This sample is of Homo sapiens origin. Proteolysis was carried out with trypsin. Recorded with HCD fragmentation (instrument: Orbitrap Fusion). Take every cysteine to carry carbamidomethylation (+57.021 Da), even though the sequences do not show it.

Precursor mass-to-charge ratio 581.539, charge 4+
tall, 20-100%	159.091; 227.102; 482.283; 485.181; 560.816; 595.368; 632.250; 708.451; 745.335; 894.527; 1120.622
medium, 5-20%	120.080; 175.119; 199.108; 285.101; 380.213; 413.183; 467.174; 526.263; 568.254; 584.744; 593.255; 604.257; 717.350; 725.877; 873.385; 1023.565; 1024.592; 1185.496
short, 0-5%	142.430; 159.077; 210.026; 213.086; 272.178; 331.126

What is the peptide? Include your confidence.
HM[+15.9949]AEFLQTGGDPEWLLGLHR (confidence 0.95); alternatively H[+15.9949]MAEFLQTGGDPEWLLGLHR (confidence 0.05)
The fragments leave the site open.

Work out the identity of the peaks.
| m/z | ion |
|---|---|
| 632.25 | b5 |
| 595.37 | y5 |
| 482.28 | y4 |
| 894.53 | y7 |
| 1120.62 | y9 |
| 708.45 | y6 |
| 485.18 | b4 |
| 560.82 | y9(2+) |
| 159.09 | imm. W |
| 745.34 | b6 |
| 227.10 | PE internal |
| 1023.57 | y8 |
| 120.08 | imm. F |
| 604.26 | a5 |
| 413.18 | PEW internal |
| 285.10 | b2 |
| 175.12 | y1 |
| 568.25 | b5-64 |
| 593.26 | b11-18(2+) |
| 873.39 | b7 |
| 1185.50 | b11-18 |
| 199.11 | PE-28 internal |
| 526.26 | PEWL internal |
| 467.17 | b4-18 |
| 725.88 | y13(2+) |
| 331.13 | TGGD internal |
| 159.08 | TG internal |
| 213.09 | DP internal |

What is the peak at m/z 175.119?
The peak at m/z 175.119 is the ion y1, which here means the last residue (R), charge 1+.

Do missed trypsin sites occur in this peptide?
None were missed.